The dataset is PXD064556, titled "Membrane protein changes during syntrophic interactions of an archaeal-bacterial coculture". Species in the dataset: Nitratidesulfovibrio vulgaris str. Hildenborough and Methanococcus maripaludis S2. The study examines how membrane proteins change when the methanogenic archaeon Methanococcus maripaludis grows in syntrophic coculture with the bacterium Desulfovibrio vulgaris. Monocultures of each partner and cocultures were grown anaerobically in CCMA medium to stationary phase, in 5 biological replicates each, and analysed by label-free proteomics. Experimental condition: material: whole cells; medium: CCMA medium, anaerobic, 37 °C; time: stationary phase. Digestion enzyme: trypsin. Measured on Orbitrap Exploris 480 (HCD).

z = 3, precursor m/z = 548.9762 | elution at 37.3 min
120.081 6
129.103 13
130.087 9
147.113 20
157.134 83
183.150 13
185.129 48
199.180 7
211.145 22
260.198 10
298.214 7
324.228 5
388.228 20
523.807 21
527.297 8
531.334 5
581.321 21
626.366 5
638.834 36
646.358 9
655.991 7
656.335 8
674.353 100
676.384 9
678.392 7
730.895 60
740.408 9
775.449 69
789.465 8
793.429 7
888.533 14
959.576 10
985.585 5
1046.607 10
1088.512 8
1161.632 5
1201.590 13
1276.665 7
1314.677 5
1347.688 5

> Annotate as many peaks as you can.
147.113 -> y1; 260.198 -> y2; 676.384 -> y5; 789.465 -> y6; 959.576 -> y8; 1046.607 -> y9; 523.807 -> y9(2+); 1161.632 -> y10; 581.321 -> y10(2+); 1276.665 -> y11; 638.834 -> y11(2+); 1347.688 -> y12; 674.353 -> y12(2+); 730.895 -> y13(2+); 185.129 -> b2; 298.214 -> b3; 129.103 -> y1-H2O; 130.087 -> y1-NH3; 157.134 -> a2

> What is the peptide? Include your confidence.
ALIADDSGLIREMLK
Reliability: 0.99
Alternative assignments: n/a
Looks chimeric with: LPLPFLATAR (2+), giving 211.145 -> b2; 324.228 -> b3; 678.392 -> y6; 775.449 -> y7; 888.533 -> y8; 985.585 -> y9